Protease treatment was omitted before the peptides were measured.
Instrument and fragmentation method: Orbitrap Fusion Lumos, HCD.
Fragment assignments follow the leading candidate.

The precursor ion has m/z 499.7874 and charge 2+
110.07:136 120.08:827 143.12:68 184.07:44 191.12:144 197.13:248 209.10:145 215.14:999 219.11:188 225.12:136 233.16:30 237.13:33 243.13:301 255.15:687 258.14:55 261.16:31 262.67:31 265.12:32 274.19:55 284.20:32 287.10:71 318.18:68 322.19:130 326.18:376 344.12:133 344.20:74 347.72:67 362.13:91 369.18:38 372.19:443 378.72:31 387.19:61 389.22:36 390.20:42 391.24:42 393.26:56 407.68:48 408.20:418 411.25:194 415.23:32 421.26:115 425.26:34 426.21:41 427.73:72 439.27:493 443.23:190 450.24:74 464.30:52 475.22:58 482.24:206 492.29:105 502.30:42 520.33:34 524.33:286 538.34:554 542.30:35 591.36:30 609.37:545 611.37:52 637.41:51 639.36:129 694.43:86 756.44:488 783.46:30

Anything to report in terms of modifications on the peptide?
No reportable modification.

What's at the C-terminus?
That is valine (V).

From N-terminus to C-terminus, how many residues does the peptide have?
9 residues.

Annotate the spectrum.
110.07 (immonium H); 120.08 (immonium F); 191.12 (FA-CO internal); 209.10 (AH internal); 215.14 (a2); 219.11 (FA internal); 225.12 (b2-H2O); 233.16 (LF-CO internal); 237.13 (y2-H2O); 243.13 (b2); 255.15 (y2); 261.16 (LF internal); 284.20 (AVI internal); 318.18 (FAV internal); 322.19 (IAH internal); 326.18 (y3); 372.19 (b3-H2O); 378.72 (y7++); 390.20 (b3); 421.26 (y4-H2O); 439.27 (y4); 443.23 (b4-H2O); 538.34 (y5); 542.30 (b5-H2O); 609.37 (y6); 756.44 (y7)

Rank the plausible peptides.
ELFAVIAHV [almost certain]

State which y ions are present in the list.
y2, y3, y4, y5, y6 and y7.

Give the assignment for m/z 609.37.
The peak at m/z 609.37 is y6: the last 6 residues (AVIAHV), charge 1+.